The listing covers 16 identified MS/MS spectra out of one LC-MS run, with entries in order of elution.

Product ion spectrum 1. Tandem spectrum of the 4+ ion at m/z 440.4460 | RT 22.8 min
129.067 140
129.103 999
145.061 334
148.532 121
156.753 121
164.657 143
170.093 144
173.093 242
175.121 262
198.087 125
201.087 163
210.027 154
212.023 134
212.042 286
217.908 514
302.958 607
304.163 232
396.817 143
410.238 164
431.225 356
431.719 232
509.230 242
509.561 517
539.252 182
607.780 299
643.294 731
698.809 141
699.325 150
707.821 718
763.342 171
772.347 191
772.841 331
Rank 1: SGAEEASGHRQDTEER, probable
Intensity explained: 34%; Precursor neutral mass: 1757.755 Da
Assigned peaks: b2 at 145.061, y1 at 175.121, b3-H2O at 198.087, y2 at 304.163, y10^2 at 607.780, y11^2 at 643.294, y12-H2O^2 at 698.809, y12^2 at 707.821, y13-H2O^2 at 763.342, y13^2 at 772.347

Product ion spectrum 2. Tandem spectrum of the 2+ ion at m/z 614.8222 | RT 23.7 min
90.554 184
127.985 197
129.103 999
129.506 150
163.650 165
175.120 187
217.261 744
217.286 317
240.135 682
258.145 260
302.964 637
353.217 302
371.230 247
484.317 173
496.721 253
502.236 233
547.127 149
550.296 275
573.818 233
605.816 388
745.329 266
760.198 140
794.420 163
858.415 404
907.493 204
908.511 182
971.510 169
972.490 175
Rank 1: EKLIQDHM(ox)AK, confident
Intensity explained: 54%; Precursor neutral mass: 1227.630 Da
Assigned peaks: y1-H2O at 129.103, b2-H2O at 240.135, b2 at 258.145, b3-H2O at 353.217, b3 at 371.230, b4 at 484.317, y4 at 502.236, y9^2 at 550.296, p-H2O^2 at 605.816, y6 at 745.329, y7-CH4SO at 794.420, y7 at 858.415, y8 at 971.510

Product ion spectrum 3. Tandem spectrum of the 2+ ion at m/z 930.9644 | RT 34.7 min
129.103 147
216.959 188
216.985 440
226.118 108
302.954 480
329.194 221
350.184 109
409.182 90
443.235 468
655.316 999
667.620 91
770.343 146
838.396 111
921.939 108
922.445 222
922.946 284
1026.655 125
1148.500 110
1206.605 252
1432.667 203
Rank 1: VSNKGLNSYKDPDNPGR, probable
Intensity explained: 57%; Precursor neutral mass: 1859.914 Da
Assigned peaks: y3 at 329.194, y4 at 443.235, y6 at 655.316, y7 at 770.343, p-NH3^2 at 922.445, p-NH3^2 iso1 at 922.946, b11 at 1206.605, y13 at 1432.667

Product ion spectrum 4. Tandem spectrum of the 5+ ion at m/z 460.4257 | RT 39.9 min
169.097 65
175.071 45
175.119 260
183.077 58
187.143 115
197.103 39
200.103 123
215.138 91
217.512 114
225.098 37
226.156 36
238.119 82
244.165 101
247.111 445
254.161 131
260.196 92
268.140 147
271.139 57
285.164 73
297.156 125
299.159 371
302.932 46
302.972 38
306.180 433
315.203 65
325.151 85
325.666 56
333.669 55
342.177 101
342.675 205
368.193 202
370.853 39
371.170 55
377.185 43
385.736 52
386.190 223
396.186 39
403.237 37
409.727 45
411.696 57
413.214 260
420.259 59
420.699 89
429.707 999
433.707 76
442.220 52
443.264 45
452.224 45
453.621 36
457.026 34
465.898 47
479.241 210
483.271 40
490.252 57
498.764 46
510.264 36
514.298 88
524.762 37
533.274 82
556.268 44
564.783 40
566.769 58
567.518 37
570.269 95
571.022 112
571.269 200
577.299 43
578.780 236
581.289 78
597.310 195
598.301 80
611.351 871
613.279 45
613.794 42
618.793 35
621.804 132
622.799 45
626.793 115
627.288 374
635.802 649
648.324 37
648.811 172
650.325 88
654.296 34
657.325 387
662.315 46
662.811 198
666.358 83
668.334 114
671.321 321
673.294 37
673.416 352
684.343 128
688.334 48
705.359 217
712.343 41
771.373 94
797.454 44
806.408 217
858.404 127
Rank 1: QRPSEERIC(cam)NAVSSSHGLDR, confident
Intensity explained: 45%; Precursor neutral mass: 2297.092 Da
Assigned peaks: internal SS at 175.071, y1 at 175.119, internal SH-CO at 197.103, internal SH at 225.098, internal RP at 254.161, b2-NH3 at 268.140, b2 at 285.164, y5^2 at 299.159, y6-H2O^2 at 333.669, y6^2 at 342.675, y7-H2O^2 at 377.185, y7^2 at 386.190, y8-H2O^2 at 420.699, y8^2 at 429.707, b7-NH3^2 at 433.707, b7^2 at 442.220, b4-NH3 at 452.224, y9^2 at 479.241, b8-NH3^2 at 490.252, b8^2 at 498.764, b9-NH3^2 at 570.269, b9^2 at 578.780, y5 at 597.310, b5 at 598.301, b10-H2O^2 at 626.793, b10-NH3^2 at 627.288, b10^2 at 635.802, b11-H2O^2 at 662.315, b11-NH3^2 at 662.811, b11^2 at 671.321, y6 at 684.343, b12-NH3^2 at 712.343, y7 at 771.373, y8 at 858.404

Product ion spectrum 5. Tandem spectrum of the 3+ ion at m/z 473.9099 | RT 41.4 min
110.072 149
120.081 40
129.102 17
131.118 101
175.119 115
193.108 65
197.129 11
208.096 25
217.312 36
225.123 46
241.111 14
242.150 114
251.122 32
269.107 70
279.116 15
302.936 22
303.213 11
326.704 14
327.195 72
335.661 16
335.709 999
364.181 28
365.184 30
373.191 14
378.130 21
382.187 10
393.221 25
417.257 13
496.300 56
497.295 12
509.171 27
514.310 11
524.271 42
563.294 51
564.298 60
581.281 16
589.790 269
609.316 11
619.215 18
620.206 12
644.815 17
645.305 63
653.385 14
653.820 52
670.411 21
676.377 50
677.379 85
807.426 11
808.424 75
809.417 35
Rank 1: LQMFDDPRNKR, confident
Intensity explained: 67%; Precursor neutral mass: 1418.708 Da
Assigned peaks: F immonium at 120.081, y1 at 175.119, b2-NH3 at 225.123, b2 at 242.150, internal MF-CO at 251.122, internal MF at 279.116, y2 at 303.213, y5-NH3^2 at 327.195, y5^2 at 335.709, b3 at 373.191, internal FDD at 378.130, y6^2 at 393.221, y3 at 417.257, internal PRNK at 496.300, internal MFDD at 509.171, y8^2 at 524.271, y9-NH3^2 at 581.281, y9^2 at 589.790, y10-H2O^2 at 644.815, y10-NH3^2 at 645.305, y5-NH3 at 653.385, y10^2 at 653.820, y5 at 670.411

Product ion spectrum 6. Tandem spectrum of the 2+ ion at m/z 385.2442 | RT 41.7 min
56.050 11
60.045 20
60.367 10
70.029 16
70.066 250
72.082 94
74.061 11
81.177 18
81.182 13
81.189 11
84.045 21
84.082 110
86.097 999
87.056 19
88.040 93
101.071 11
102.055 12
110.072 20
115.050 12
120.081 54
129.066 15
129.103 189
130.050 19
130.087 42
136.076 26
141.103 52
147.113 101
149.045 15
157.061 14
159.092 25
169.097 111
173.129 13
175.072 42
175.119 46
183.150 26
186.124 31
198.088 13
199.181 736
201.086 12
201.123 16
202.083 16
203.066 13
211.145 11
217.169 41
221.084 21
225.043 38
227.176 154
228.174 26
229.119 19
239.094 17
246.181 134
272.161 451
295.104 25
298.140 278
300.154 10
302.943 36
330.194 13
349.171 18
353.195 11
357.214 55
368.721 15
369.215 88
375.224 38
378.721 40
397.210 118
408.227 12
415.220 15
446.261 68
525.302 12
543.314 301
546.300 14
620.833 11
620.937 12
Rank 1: LLPAEVK, confident
Intensity explained: 81%; Precursor neutral mass: 768.474 Da
Assigned peaks: P immonium at 70.066, V immonium at 72.082, E-H2O immonium at 84.045, K-NH3 immonium at 84.082, L/I immonium at 86.097, E immonium at 102.055, y1-H2O at 129.103, y1-NH3 at 130.087, internal PA-CO at 141.103, y1 at 147.113, internal PA at 169.097, internal LP-CO at 183.150, a2 at 199.181, internal AE at 201.086, internal EV-CO at 201.123, internal LP at 211.145, b2 at 227.176, internal EV at 229.119, y2 at 246.181, y5^2 at 272.161, internal PAE at 298.140, internal AEV at 300.154, y3-H2O at 357.214, y3 at 375.224, internal PAEV at 397.210, y4 at 446.261, y5-H2O at 525.302, y5 at 543.314

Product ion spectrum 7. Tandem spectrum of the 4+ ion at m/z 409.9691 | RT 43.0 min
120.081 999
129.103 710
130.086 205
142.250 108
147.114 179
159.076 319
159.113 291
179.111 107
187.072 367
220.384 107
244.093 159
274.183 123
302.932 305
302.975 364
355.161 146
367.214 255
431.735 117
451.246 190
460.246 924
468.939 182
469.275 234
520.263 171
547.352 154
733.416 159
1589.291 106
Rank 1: VSVGEFVGEGEGKSKK, probable
Intensity explained: 74%; Precursor neutral mass: 1635.847 Da
Assigned peaks: F immonium at 120.081, y1-H2O at 129.103, y1-NH3 at 130.086, y1 at 147.114, internal GE-CO at 159.076, a2 at 159.113, internal GE at 187.072, internal GEG at 244.093, y5^2 at 274.183, y7^2 at 367.214, y8^2 at 431.735, y9-H2O^2 at 451.246, y9^2 at 460.246, y5 at 547.352, y7 at 733.416

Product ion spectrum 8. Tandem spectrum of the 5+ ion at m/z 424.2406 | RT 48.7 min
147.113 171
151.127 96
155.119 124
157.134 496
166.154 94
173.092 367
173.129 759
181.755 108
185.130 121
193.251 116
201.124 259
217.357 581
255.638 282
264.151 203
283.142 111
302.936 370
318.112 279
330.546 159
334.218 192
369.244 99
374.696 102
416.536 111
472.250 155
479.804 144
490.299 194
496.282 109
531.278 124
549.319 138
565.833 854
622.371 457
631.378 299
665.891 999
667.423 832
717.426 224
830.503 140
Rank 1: AKSQGMALSLGDKINLSQKK, probable
Intensity explained: 35%; Precursor neutral mass: 2116.167 Da
Assigned peaks: y1 at 147.113, b5 at 472.250, y8^2 at 479.804, y4 at 490.299, y15^3 at 549.319, y10^2 at 565.833, y11^2 at 622.371, y12^2 at 665.891, y6 at 717.426, y7 at 830.503

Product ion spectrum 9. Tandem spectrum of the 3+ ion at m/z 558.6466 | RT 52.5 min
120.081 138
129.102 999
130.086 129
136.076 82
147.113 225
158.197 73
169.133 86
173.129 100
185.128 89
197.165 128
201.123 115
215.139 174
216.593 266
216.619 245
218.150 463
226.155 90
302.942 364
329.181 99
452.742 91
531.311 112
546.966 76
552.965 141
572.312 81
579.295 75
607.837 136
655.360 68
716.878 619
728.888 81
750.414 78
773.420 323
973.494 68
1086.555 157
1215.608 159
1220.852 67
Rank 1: KLTGMERDLVAIEAK, probable
Intensity explained: 62%; Precursor neutral mass: 1672.918 Da
Assigned peaks: y1-H2O at 129.102, y1-NH3 at 130.086, y1 at 147.113, internal AI at 185.128, y2-NH3 at 201.123, internal LT at 215.139, y2 at 218.150, y3-H2O at 329.181, y5 at 531.311, p-NH3^3 at 552.965, b10^2 at 572.312, b11^2 at 607.837, b12-H2O^2 at 655.360, y13^2 at 716.878, b13^2 at 728.888, y14^2 at 773.420

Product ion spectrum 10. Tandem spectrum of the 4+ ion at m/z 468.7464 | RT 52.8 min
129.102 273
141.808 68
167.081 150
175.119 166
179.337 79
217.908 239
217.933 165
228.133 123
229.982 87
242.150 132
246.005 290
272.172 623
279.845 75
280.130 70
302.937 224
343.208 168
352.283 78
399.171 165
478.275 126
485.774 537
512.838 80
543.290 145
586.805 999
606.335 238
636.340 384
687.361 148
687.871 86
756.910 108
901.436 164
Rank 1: EMVGALVSDGLDRKEPR, confident
Intensity explained: 57%; Precursor neutral mass: 1870.956 Da
Assigned peaks: y1 at 175.119, internal VGA at 228.133, internal GAL at 242.150, y2 at 272.172, y5^2 at 343.208, b4-H2O at 399.171, y8^2 at 485.774, y9^2 at 543.290, y10^2 at 586.805, y11^2 at 636.340, y14^2 at 756.910

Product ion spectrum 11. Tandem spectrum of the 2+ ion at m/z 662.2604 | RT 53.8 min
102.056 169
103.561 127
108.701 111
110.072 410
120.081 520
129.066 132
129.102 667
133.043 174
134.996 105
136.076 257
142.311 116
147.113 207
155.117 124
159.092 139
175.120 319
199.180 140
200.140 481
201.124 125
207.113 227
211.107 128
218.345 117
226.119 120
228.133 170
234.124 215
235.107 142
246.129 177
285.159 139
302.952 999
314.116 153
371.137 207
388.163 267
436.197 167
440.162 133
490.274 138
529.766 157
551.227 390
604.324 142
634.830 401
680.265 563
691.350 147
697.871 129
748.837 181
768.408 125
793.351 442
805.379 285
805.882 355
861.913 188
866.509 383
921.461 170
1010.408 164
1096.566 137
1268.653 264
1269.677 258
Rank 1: (pyro)-QMAGC(cam)LEDC(cam)TR, confident
Intensity explained: 22%; Precursor neutral mass: 1322.506 Da
Assigned peaks: E immonium at 102.056, C(cam) immonium at 133.043, y1 at 175.120, b3 at 314.116, b4 at 371.137, y3 at 436.197, y4 at 551.227, y5 at 680.265, y6 at 793.351, y8 at 1010.408

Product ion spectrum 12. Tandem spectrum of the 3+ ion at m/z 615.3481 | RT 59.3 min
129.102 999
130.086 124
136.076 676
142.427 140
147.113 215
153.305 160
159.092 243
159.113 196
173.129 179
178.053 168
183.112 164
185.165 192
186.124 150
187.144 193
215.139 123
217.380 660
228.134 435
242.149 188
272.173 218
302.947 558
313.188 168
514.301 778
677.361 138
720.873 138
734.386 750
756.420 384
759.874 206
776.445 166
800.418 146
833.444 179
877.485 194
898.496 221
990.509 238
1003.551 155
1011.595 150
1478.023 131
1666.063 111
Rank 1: VKDGQLTVGLVGYPNVGK, probable
Intensity explained: 46%; Precursor neutral mass: 1843.022 Da
Assigned peaks: y1-H2O at 129.102, y1-NH3 at 130.086, Y immonium at 136.076, y1 at 147.113, y2-H2O at 186.124, y5 at 514.301, y6 at 677.361, y7 at 734.386, y16-NH3^2 at 800.418, y8 at 833.444, b9 at 898.496, y10 at 1003.551, b10 at 1011.595

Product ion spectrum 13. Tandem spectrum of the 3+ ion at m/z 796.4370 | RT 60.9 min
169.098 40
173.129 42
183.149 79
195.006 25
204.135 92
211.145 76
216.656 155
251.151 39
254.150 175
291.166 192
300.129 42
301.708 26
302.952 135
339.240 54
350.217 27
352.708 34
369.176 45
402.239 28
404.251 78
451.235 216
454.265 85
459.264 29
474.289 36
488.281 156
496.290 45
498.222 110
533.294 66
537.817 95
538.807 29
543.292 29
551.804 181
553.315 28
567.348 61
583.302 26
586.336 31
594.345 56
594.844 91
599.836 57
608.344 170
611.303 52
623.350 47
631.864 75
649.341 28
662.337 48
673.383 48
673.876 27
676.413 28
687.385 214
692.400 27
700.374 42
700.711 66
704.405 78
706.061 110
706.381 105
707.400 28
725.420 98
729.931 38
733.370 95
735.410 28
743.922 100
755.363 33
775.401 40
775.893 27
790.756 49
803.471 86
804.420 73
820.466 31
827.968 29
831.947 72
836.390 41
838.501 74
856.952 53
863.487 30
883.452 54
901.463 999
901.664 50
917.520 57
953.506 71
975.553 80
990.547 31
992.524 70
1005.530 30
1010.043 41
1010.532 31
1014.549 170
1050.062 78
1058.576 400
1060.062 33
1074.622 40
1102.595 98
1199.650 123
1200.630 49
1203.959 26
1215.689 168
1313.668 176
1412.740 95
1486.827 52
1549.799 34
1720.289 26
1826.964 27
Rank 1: ASIPLKDIHVNGQLPAAEEISGK, confident
Intensity explained: 66%; Precursor neutral mass: 2386.289 Da
Assigned peaks: internal PA at 169.098, internal IP-CO at 183.149, y2 at 204.135, internal IP at 211.145, internal IH at 251.151, b3-H2O at 254.150, y3 at 291.166, internal NGQ at 300.129, internal PLK at 339.240, internal IHV at 350.217, internal PAAE at 369.176, y4 at 404.251, y9^2 at 451.235, internal PLKD at 454.265, b9^2 at 488.281, internal PAAEE at 498.222, y5 at 533.294, b10^2 at 537.817, internal PLKDI at 567.348, b11-NH3^2 at 586.336, b11^2 at 594.844, internal PAAEEI at 611.303, b12^2 at 623.350, y6 at 662.337, b13^2 at 687.385, internal PLKDIH at 704.405, b7-H2O at 707.400, b7 at 725.420, y7 at 733.370, b14-NH3^2 at 735.410, b14^2 at 743.922, y15^2 at 775.401, p-NH3^3 at 790.756, y8 at 804.420, b16^2 at 827.968, y16^2 at 831.947, b8 at 838.501, b17^2 at 863.487, y9-H2O at 883.452, y9 at 901.463, y18^2 at 953.506, b9 at 975.553, b19^2 at 992.524, y19^2 at 1010.043, y10 at 1014.549, y20-NH3^2 at 1050.062, y20^2 at 1058.576, b10 at 1074.622, y13 at 1313.668, y14 at 1412.740, b14 at 1486.827, y15 at 1549.799

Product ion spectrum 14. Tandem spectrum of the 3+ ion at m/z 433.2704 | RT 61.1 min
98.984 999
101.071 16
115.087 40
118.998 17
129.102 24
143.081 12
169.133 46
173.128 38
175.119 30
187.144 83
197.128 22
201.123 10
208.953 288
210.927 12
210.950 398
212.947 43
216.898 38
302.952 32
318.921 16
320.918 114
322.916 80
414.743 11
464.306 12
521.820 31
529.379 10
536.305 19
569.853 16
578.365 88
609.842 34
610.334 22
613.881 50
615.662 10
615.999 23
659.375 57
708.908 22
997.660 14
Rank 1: AALDRLEKLLR, probable
Intensity explained: 10%; Precursor neutral mass: 1296.789 Da
Assigned peaks: a2 at 115.087, b2 at 143.081, y1 at 175.119, y7^2 at 464.306, y8^2 at 521.820, y4 at 529.379, y9-NH3^2 at 569.853, y9^2 at 578.365, y10^2 at 613.881

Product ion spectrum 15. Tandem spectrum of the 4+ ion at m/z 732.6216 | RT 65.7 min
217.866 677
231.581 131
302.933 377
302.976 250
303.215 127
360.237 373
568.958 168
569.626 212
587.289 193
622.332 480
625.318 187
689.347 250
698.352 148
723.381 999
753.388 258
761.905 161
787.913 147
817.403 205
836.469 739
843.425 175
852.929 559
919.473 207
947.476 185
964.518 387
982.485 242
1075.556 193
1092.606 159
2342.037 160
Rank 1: (pyro)-QLFYKRPDFAQQQAMQQLTFDGKR, probable
Intensity explained: 64%; Precursor neutral mass: 2926.457 Da
Assigned peaks: y2 at 303.215, y3 at 360.237, b14^3 at 568.958, y5 at 622.332, b10^2 at 625.318, b11^2 at 689.347, y6 at 723.381, b12^2 at 753.388, b13^2 at 817.403, y7 at 836.469, b14^2 at 852.929, y8-NH3 at 947.476, y8 at 964.518, b16^2 at 982.485, y9-NH3 at 1075.556

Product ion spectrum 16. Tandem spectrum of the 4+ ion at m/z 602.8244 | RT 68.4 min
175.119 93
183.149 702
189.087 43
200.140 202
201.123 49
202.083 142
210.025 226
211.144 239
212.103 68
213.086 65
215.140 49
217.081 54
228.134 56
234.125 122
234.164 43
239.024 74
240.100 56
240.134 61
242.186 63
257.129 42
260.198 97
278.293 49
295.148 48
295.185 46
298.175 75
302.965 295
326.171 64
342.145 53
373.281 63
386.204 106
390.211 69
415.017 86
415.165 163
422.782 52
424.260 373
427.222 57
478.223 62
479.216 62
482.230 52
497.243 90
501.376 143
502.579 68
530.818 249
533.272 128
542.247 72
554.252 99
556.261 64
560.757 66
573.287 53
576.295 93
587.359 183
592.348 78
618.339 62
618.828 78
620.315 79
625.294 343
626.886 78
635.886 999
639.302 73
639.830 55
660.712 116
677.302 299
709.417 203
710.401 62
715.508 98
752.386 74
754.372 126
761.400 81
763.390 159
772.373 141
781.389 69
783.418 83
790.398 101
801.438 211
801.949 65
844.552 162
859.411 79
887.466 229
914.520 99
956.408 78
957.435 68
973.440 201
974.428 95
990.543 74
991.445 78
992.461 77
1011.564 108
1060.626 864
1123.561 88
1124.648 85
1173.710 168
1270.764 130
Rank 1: EQKEGAFSNFPISEETIKLLK, confident
Intensity explained: 55%; Precursor neutral mass: 2407.268 Da
Assigned peaks: internal PI-CO at 183.149, internal SE-CO at 189.087, internal IS at 201.123, internal SN at 202.083, internal PI at 211.144, internal TI at 215.140, internal SE at 217.081, b2-H2O at 240.100, y2-H2O at 242.186, y2 at 260.198, internal PIS at 298.175, y3 at 373.281, b3 at 386.204, y7^2 at 422.782, y11^3 at 424.260, internal PISE at 427.222, y4 at 501.376, y9^2 at 530.818, b5-H2O at 554.252, internal PISEE at 556.261, b10-H2O^2 at 560.757, y10^2 at 587.359, b6-H2O at 625.294, y11-H2O^2 at 626.886, y11^2 at 635.886, y12^2 at 709.417, y6 at 715.508, y14-NH3^2 at 801.438, y7 at 844.552, b9-H2O at 973.440, b9-NH3 at 974.428, b9 at 991.445, y9 at 1060.626, y10 at 1173.710, y11 at 1270.764

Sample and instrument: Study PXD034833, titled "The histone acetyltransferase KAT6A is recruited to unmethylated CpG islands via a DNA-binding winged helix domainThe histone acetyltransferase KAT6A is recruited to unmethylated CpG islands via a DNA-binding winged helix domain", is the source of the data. The sample material stems from Homo sapiens. The sample: strain: HEK293; material: cells; extract: FLAG immunoprecipitation. Digestion protease: trypsin. Run on Q Exactive HF, fragmented with HCD.